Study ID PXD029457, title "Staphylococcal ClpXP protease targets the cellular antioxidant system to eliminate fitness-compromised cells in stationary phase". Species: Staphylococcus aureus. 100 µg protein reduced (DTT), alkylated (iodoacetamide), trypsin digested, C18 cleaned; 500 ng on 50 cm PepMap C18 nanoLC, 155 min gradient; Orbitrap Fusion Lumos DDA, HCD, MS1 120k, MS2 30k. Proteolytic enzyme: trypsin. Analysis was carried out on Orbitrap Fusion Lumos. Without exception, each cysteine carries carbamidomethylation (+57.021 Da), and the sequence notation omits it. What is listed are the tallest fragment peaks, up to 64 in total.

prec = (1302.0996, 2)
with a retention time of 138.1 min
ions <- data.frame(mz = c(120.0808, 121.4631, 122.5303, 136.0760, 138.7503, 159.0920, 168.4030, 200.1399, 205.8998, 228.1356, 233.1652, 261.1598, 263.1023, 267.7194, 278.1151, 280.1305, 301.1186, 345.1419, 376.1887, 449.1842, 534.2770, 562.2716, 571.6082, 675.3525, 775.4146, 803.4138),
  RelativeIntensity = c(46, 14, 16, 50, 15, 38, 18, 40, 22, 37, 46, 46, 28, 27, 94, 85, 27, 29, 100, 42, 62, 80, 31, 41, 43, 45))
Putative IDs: {"IFDWLQQQGNIDTNEMYNIFN": 0.90}
PTMs: none
Chemical formula: C117H167N29O37S
Calculated mass: 2602.1798 Da
Mass error: +1.8 ppm
Bonds covered: 6 of 20
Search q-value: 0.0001
Taxon: Staphylococcus aureus
Measured neutral mass: 2602.185 Da
Stretches of unproven order: I1-F2, Q7-I19, F20-N21
Ion assignments: imm F at 120.0808, imm Y at 136.0760, imm W at 159.0920, int NI-CO at 200.1399, int NI at 228.1356, a2 at 233.1652, b2 at 261.1598, y2-NH3 at 263.1023, int YN at 278.1151, y2 at 280.1305, int TNE at 345.1419, b3 at 376.1887, int FDW at 449.1842, a4 at 534.2770, b4 at 562.2716, b5 at 675.3525, a6 at 775.4146, b6 at 803.4138